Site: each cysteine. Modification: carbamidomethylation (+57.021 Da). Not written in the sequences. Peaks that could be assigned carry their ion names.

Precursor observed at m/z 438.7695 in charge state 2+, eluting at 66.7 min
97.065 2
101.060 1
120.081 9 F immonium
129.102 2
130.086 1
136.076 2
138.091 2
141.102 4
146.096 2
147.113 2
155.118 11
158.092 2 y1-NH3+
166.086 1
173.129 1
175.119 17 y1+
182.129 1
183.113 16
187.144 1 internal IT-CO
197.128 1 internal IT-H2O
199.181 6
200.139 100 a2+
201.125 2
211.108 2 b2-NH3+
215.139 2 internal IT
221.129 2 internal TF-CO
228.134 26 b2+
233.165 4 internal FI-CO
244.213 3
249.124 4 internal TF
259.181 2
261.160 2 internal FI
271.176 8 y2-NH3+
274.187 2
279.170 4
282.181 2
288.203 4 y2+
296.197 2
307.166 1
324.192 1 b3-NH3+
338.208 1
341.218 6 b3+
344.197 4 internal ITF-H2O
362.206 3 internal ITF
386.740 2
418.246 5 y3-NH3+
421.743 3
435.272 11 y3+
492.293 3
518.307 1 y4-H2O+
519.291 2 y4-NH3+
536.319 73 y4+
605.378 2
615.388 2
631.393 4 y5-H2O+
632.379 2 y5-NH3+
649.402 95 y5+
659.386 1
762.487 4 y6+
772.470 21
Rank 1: NLITFIR - firm, 99%
Mods: none
Theoretical neutral mass: 875.5229 Da
Precursor mass error: +1.8 ppm
Explained intensity: 78%
Backbone bonds with an ion: 6 of 6
Source protein: Leucine-rich repeat containing protein (EHI_164460, B1N3D5)
Position in protein: 519-525
Species: Entamoeba histolytica
Order not shown by the fragments: none

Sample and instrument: The sample originates from Entamoeba histolytica HM-1:IMSS. Conditions of this sample: strain: HM-1:IMSS; material: trophozoites; genotype: empty vector (pEhEx-HA mock); treatment: DSP crosslinking; medium: BIS medium; extract: anti-HA co-immunoprecipitation eluate. Digestion was done with trypsin. Which instrument? Orbitrap Fusion Lumos.